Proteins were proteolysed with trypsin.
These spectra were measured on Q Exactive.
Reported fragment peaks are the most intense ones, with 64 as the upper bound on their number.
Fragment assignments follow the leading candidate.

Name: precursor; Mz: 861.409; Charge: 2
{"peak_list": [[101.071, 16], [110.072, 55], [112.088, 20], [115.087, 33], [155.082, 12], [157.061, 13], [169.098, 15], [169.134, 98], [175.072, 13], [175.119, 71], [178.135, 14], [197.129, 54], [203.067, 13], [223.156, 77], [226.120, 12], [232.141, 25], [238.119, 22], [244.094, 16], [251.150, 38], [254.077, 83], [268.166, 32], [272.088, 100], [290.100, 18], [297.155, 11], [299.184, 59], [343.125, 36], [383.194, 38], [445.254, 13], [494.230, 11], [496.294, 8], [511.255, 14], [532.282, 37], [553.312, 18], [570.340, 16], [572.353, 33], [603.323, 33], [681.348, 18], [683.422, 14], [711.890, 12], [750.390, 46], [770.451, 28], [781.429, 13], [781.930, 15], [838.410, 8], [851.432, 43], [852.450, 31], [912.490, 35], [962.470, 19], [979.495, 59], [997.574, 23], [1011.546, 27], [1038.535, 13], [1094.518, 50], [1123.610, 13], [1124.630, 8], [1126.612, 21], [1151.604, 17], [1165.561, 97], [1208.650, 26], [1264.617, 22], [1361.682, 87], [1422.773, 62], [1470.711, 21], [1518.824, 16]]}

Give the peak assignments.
{"175.12": "y1 +R", "232.14": "y2 +G", "445.25": "y4 +NV", "532.28": "y5 +S", "603.32": "y6 +A", "750.39": "y7 +F", "851.43": "y8 +T", "979.50": "y9 +Q", "1094.52": "y10 +D", "1165.56": "y11 +A", "1264.62": "y12 +V", "1361.68": "y13 +P", "681.35": "y13++", "203.07": "b2 +DS", "290.10": "b3 +S", "962.47": "y9-NH3", "272.09": "b3-H2O", "343.13": "b4-H2O", "175.07": "a2", "268.17": "internal-APV", "383.19": "internal-PVAD", "511.26": "internal-PVADQ", "101.07": "imm. Q", "112.09": "imm. R-NH3"}

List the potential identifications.
DSSAPVADQTFASNVGR 0.99